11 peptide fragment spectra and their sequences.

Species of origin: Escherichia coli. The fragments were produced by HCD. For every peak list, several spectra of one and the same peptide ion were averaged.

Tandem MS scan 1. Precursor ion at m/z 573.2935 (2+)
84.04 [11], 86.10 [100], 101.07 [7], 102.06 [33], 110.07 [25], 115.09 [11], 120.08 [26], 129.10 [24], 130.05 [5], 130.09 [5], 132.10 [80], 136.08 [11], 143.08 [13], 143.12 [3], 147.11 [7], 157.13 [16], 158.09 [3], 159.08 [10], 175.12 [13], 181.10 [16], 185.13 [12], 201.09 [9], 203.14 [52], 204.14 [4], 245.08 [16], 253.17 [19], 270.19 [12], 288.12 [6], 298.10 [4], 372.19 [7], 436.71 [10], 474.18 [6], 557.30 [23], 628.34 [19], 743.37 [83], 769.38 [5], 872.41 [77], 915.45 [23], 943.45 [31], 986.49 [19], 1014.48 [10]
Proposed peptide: IRTGEADEAAL
Reliability: very strong
PTMs: none; Calculated monoisotopic mass: 1144.5724 Da; Matched intensity: 79%; Backbone bonds with an ion: 7 of 10; From protein: Nitrogen regulatory protein GlnK (glnK, P0AC55); Organism: Escherichia coli
Peak identities: 86.10 [immonium L/I], 743.37 [b7], 132.10 [y1], 872.41 [b8], 203.14 [y2], 102.06 [immonium E], 943.45 [b9], 915.45 [a9], 557.30 [b5], 628.34 [b6], 986.49 [a10], 253.17 [b2-17], 245.08 [int. DE], 143.08 [int. AA], 270.19 [b2], 185.13 [y2-18], 84.04 [immonium E-18], 115.09 [int. AA-28], 436.71 [b8^2], 1014.48 [b10], 159.08 [int. TG], 201.09 [int. EA], 372.19 [b7^2], 288.12 [int. TGE]

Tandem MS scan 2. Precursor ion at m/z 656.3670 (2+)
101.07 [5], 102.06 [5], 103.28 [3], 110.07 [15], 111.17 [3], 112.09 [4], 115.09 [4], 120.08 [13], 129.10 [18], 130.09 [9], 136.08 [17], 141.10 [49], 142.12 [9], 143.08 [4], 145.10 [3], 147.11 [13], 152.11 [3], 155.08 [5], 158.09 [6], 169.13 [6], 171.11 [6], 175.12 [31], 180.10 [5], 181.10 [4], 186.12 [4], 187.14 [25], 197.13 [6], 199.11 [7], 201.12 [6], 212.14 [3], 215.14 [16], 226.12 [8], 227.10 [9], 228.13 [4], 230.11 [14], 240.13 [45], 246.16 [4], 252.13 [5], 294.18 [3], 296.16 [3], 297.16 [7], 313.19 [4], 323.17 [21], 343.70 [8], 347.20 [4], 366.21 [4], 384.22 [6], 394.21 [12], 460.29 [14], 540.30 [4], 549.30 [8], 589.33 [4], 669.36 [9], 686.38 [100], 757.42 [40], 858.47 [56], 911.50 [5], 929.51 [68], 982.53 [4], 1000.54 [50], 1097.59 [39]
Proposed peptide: ITPAATAPELTAR
Reliability: very strong
PTMs: none; Calculated monoisotopic mass: 1310.7194 Da; Matched intensity: 68%; Backbone bonds with an ion: 11 of 12; From protein: Leu/Ile/Val-binding protein (livJ, P0AD96); Organism: Escherichia coli
Peak identities: 686.38 [y6], 929.51 [y9], 858.47 [y8], 1000.54 [y10], 240.13 [int. PAA], 757.42 [y7], 1097.59 [y11], 175.12 [y1], 187.14 [a2], 215.14 [b2], 460.29 [y4], 669.36 [y6-17], 227.10 [int. PE], 549.30 [y11^2], 343.70 [y6^2], 199.11 [int. TP], 197.13 [b2-18], 171.11 [int. TP-28], 158.09 [y1-17], 911.50 [y9-18], 102.06 [immonium E], 540.30 [y11-18^2], 982.53 [y10-18], 115.09 [int. AA-28], 112.09 [immonium R-17], 589.33 [y5], 347.20 [y3], 246.16 [y2], 143.08 [int. AA], 181.10 [int. TP-18], 294.18 [b3-18]

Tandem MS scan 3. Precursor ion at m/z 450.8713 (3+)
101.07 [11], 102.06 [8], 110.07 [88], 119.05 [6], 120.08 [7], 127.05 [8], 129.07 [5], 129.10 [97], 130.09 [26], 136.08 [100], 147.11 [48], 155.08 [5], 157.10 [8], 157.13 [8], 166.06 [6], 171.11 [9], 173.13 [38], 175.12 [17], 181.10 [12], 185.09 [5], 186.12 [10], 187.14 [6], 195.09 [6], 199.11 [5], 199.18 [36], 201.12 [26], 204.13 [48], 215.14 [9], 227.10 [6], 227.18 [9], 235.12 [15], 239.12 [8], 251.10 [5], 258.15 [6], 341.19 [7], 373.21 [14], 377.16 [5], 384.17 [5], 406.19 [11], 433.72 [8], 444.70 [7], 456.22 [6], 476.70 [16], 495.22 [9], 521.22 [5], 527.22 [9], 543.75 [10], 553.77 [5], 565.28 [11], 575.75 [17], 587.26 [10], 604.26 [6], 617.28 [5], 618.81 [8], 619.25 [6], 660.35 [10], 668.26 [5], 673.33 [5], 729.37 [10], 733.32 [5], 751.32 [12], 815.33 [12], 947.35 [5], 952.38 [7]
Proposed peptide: ISPTHFM(ox)DSDGK
Reliability: very strong
PTMs: oxidation on M7; Calculated monoisotopic mass: 1349.5922 Da; Matched intensity: 55%; Backbone bonds with an ion: 9 of 11; From protein: Periplasmic nitrate reductase, electron transfer subunit (napB, P0ABL3); Organism: Escherichia coli
Peak identities: 129.10 [y1-18], 110.07 [immonium H], 147.11 [y1], 204.13 [y2], 173.13 [a2], 130.09 [y1-17], 201.12 [b2], 575.75 [y10^2], 476.70 [y8^2], 751.32 [y7-64], 815.33 [y7], 406.19 [y4], 543.75 [y10-64^2], 186.12 [y2-18], 527.22 [y9^2], 495.22 [y9-64^2], 444.70 [y8-64^2], 952.38 [y8], 120.08 [immonium F], 195.09 [y4-17^2], 604.26 [y6-64], 668.26 [y6], 521.22 [y5], 384.17 [y10^3]

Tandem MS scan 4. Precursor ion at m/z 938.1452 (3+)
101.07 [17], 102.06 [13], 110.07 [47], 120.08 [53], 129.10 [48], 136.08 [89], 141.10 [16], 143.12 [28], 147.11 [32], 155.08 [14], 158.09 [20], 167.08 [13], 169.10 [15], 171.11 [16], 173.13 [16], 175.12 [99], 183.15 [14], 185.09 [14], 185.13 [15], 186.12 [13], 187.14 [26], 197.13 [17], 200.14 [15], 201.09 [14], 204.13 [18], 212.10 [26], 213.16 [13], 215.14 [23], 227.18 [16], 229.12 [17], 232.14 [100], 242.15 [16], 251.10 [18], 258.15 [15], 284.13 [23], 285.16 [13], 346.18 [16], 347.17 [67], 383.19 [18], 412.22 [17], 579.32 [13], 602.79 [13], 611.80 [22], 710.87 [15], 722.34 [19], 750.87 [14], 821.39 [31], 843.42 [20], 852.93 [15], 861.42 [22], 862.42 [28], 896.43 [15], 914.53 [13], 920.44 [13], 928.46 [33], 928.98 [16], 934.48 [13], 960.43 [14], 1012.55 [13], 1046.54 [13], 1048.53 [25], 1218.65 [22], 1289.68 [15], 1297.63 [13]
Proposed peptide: IAPSINIEELDEQAAGLNIVTETTDR
Reliability: strong
PTMs: none; Calculated monoisotopic mass: 2811.4138 Da; Matched intensity: 20%; Backbone bonds with an ion: 8 of 25; From protein: 3-oxoacyl-[acyl-carrier-protein] synthase 1 (fabB, P0A953); Organism: Escherichia coli
Peak identities: 175.12 [y1], 821.39 [y7], 1048.53 [y9], 1218.65 [y11], 158.09 [y1-17], 722.34 [y6], 101.07 [immonium Q], 1289.68 [y12], 185.13 [b2], 579.32 [b6-17], 934.48 [y8], 102.06 [immonium E]

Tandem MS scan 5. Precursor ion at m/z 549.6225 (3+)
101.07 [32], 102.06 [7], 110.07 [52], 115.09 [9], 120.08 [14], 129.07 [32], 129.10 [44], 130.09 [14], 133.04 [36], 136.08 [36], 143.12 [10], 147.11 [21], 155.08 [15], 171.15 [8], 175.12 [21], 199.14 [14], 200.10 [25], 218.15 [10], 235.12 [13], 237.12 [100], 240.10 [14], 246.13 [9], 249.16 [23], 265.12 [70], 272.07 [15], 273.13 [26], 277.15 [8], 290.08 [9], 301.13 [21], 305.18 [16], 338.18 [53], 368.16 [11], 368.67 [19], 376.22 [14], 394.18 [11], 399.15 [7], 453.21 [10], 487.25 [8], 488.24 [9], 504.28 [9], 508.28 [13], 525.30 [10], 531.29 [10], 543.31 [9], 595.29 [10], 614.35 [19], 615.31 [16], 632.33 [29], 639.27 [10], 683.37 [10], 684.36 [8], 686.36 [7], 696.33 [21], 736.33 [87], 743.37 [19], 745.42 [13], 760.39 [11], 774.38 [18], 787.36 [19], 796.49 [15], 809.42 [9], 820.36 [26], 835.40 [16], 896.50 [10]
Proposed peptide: KAELTAC(cam)LQQQASAK
Reliability: very strong
PTMs: carbamidomethylation on C7; Calculated monoisotopic mass: 1645.8458 Da; Matched intensity: 27%; Backbone bonds with an ion: 10 of 14; From protein: Probable ATP-binding protein YheS (yheS, P63389); Organism: Escherichia coli
Peak identities: 129.10 [y1-18], 133.04 [immonium C(cam)], 101.07 [immonium Q], 632.33 [y6], 147.11 [y1], 614.35 [b6], 743.37 [y7-17], 774.38 [b7], 305.18 [y3], 615.31 [y6-17], 130.09 [y1-17], 376.22 [y4], 760.39 [y7], 525.30 [b5-18], 218.15 [y2], 504.28 [y5], 543.31 [b5], 487.25 [y5-17], 102.06 [immonium E]

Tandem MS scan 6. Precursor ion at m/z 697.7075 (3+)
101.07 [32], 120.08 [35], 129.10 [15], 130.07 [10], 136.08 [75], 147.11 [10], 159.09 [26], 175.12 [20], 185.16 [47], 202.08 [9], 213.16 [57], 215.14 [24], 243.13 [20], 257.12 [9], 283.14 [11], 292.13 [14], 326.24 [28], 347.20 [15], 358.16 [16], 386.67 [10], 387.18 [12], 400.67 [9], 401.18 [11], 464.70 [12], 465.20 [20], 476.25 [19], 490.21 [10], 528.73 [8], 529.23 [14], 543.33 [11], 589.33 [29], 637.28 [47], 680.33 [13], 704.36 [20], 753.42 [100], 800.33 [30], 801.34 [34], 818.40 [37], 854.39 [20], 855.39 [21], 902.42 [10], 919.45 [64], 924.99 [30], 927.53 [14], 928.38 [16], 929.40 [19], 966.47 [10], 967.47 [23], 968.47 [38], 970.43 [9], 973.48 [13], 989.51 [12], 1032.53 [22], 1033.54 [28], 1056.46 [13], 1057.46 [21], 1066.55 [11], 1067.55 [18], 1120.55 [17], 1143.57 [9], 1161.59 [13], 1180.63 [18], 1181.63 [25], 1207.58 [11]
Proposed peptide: IEDIDPPREVPGAAETILR
Reliability: strong
PTMs: none; Calculated monoisotopic mass: 2090.1008 Da; Matched intensity: 21%; Backbone bonds with an ion: 6 of 18; From protein: Glutamyl-Q tRNA(Asp) synthetase (gluQ, P27305); Organism: Escherichia coli
Peak identities: 753.42 [y14^2], 919.45 [b8-17], 924.99 [y17^2], 215.14 [a2], 175.12 [y1], 243.13 [b2], 358.16 [b3], 927.53 [y9], 989.51 [y18^2]

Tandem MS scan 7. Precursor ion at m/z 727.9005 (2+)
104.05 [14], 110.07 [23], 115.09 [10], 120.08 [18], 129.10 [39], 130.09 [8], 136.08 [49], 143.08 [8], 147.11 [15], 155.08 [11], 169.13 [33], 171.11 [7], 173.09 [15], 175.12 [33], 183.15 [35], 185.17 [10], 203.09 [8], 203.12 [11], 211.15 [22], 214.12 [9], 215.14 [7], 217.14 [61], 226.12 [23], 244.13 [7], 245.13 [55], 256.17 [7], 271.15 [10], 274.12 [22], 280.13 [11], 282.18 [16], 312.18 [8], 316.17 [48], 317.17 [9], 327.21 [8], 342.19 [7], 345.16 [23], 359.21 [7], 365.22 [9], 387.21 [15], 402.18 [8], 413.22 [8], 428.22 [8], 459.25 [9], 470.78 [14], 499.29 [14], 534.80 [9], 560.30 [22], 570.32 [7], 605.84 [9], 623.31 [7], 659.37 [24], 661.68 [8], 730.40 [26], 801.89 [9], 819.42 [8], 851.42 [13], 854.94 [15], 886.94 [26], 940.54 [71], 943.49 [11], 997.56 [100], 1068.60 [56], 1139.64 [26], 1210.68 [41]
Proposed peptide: IMAAAGPLAVTFHR
Reliability: very strong
PTMs: none; Calculated monoisotopic mass: 1453.7864 Da; Matched intensity: 72%; Backbone bonds with an ion: 11 of 13; From protein: PF03932 family protein CutC (cutC, P67826); Organism: Escherichia coli
Peak identities: 997.56 [y9], 940.54 [y8], 217.14 [a2], 1068.60 [y10], 245.13 [b2], 316.17 [b3], 1210.68 [y12], 183.15 [int. PL-28], 175.12 [y1], 1139.64 [y11], 730.40 [y6], 659.37 [y5], 226.12 [int. AGP], 110.07 [immonium H], 345.16 [int. MAAA], 211.15 [int. PL], 274.12 [int. MAA], 560.30 [y4], 120.08 [immonium F], 282.18 [int. PLA], 387.21 [b4], 104.05 [immonium M], 470.78 [y8^2], 499.29 [y9^2], 155.08 [int. GP], 271.15 [int. AAAG], 115.09 [int. AA-28], 317.17 [b3 13C], 534.80 [y10^2], 214.12 [int. AAA], 459.25 [y3], 605.84 [y12^2], 143.08 [int. AA], 203.09 [int. MA], 312.18 [y2], 171.11 [int. AV], 570.32 [y11^2], 359.21 [a4]

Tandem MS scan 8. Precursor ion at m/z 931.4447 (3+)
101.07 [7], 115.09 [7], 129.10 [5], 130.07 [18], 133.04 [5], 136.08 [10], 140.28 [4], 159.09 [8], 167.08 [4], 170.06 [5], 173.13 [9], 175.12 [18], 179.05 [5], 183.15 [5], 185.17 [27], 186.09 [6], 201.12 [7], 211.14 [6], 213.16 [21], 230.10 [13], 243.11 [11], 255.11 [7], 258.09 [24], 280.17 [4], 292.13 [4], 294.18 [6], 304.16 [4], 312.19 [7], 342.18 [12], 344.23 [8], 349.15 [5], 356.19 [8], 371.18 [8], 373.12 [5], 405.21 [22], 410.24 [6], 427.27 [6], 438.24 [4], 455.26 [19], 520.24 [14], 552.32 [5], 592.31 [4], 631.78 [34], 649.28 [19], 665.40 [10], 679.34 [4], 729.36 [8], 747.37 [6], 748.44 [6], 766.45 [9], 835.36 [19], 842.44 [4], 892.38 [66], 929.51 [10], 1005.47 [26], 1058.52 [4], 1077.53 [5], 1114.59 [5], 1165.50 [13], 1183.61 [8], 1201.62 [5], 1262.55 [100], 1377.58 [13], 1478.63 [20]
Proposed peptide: IVGGQPLTYGQSITDPC(cam)LGWEDTER
Reliability: very strong
PTMs: carbamidomethylation on C17; Calculated monoisotopic mass: 2791.3123 Da; Matched intensity: 85%; Backbone bonds with an ion: 20 of 24
Peak identities: 1262.55 [y10], 892.38 [y7], 631.78 [y10^2], 185.17 [a2], 1005.47 [y8], 258.09 [int. PC(cam)], 405.21 [y3], 213.16 [b2], 1478.63 [y12], 649.28 [y5], 835.36 [y6], 455.26 [b5], 175.12 [y1], 520.24 [y4], 1377.58 [y11], 1165.50 [y9], 230.10 [int. PC(cam)-28], 342.18 [int. VGGQ], 243.11 [int. GGQ], 929.51 [b9], 665.40 [b7], 136.08 [immonium Y], 766.45 [b8], 173.13 [int. SI-28], 1183.61 [b12-18], 371.18 [int. PC(cam)L], 159.09 [immonium W], 101.07 [immonium Q], 312.19 [int. PLT], 201.12 [int. SI], 211.14 [int. PL], 294.18 [int. PLT-18], 186.09 [int. GQ], 748.44 [b8-18], 427.27 [a5], 183.15 [int. PL-28], 552.32 [b6], 133.04 [immonium C(cam)], 373.12 [int. DPC(cam)], 1201.62 [b12], 349.15 [int. YGQ], 1114.59 [b11], 304.16 [y2], 438.24 [b5-17]

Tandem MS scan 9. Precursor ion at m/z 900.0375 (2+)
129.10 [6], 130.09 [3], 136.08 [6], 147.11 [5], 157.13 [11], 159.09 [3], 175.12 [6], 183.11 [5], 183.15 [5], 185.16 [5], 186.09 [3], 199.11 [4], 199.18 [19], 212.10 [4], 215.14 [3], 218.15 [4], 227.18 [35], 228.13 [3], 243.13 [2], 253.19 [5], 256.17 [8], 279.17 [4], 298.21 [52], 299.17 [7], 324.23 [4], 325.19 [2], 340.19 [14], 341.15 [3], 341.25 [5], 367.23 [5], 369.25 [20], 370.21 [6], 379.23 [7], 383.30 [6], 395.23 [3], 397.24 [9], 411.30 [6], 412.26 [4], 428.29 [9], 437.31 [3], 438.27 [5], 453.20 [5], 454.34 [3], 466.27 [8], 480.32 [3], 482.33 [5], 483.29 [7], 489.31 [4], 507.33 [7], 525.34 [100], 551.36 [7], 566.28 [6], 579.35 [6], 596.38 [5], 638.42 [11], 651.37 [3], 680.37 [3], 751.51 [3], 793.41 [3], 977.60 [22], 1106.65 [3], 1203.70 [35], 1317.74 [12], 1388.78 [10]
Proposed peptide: ILALANPEPEILPPLAK
Reliability: very strong
PTMs: none; Calculated monoisotopic mass: 1798.0604 Da; Matched intensity: 77%; Backbone bonds with an ion: 13 of 16; From protein: NADP-dependent malic enzyme (maeB, P76558); Organism: Escherichia coli
Peak identities: 525.34 [y5], 298.21 [b3], 227.18 [b2], 1203.70 [y11], 977.60 [y9], 369.25 [int. LALA], 199.18 [a2], 340.19 [int. PEI], 1317.74 [y12], 638.42 [y6], 1388.78 [y13], 428.29 [y4], 256.17 [int. ALA], 299.17 [int. LAN], 379.23 [int. PPLA], 129.10 [y1-18], 370.21 [int. ALAN], 411.30 [b4], 579.35 [b6-17], 566.28 [int. PEPEI], 383.30 [a4], 596.38 [b6], 147.11 [y1], 453.20 [int. PEPE], 482.33 [b5], 218.15 [y2], 489.31 [y9^2], 324.23 [int. ILP], 212.10 [int. NP], 341.15 [int. NPE], 186.09 [int. AN], 215.14 [int. EI-28], 454.34 [a5], 1106.65 [y10], 751.51 [y7], 130.09 [y1-17], 243.13 [int. EI]

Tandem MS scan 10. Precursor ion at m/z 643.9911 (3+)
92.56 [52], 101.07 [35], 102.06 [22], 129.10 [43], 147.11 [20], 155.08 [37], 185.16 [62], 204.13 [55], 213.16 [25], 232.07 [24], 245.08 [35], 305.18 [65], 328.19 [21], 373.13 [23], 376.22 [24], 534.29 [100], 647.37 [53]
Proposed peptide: IVDEQPGAECQLIGTATGK
Reliability: strong
PTMs: none; Calculated monoisotopic mass: 1928.9513 Da; Matched intensity: 93%; Backbone bonds with an ion: 8 of 18; From protein: Uncharacterized protein YjeI (yjeI, P0AF70); Organism: Escherichia coli
Peak identities: 534.29 [y6], 305.18 [y3], 185.16 [a2], 204.13 [y2], 647.37 [y7], 129.10 [y1-18], 155.08 [int. PG], 101.07 [immonium Q], 245.08 [int. DE], 213.16 [b2], 376.22 [y4], 232.07 [int. CQ], 373.13 [int. DEQ], 102.06 [immonium E], 328.19 [b3], 147.11 [y1]

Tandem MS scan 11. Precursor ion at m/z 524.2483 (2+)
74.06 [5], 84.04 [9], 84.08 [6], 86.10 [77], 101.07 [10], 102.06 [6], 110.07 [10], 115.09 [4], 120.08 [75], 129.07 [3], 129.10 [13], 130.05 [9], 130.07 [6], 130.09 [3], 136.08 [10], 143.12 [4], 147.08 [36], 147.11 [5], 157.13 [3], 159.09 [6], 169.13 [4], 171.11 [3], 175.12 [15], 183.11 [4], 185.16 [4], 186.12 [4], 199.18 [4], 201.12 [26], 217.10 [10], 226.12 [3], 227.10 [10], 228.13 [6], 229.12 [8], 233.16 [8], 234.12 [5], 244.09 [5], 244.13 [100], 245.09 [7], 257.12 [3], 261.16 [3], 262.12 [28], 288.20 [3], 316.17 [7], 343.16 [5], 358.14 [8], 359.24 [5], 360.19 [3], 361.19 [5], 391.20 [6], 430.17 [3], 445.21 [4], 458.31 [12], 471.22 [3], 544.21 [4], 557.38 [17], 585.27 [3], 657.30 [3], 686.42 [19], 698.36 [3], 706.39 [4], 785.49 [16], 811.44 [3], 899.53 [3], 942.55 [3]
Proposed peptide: INDQWFPQ
Reliability: very strong
PTMs: none; Calculated monoisotopic mass: 1046.4821 Da; Matched intensity: 54%; Backbone bonds with an ion: 6 of 7
Peak identities: 244.13 [y2], 86.10 [immonium L/I], 120.08 [immonium F], 147.08 [y1], 101.07 [immonium Q], 227.10 [y2-17], 130.05 [y1-17], 84.04 [immonium Q-17], 358.14 [int. NDQ], 159.09 [immonium W], 228.13 [b2], 391.20 [y3], 343.16 [b3], 244.09 [int. DQ], 544.21 [int. NDQW], 129.07 [y1-18], 226.12 [y2-18], 430.17 [int. DQW], 471.22 [b4], 657.30 [b5]